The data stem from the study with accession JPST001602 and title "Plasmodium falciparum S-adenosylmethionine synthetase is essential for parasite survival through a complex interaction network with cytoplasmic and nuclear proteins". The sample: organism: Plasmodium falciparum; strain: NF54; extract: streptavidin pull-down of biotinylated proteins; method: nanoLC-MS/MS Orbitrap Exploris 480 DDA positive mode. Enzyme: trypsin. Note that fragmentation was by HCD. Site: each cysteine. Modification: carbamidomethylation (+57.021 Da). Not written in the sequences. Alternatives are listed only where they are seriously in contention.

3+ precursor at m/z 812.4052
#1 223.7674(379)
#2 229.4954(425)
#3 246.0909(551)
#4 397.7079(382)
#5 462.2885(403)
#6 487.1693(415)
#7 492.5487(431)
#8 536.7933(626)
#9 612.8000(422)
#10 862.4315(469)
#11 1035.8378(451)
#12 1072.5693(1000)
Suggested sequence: MNLGDKNNLESFPLDELNMLK
Conf.: weak, 60%
Alternatives: none
Neutral mass: 2434.194 Da
Peak assignments:
* 1072.57 = y9
* 536.79 = y9²⁺
* 246.09 = b2
* 862.43 = y7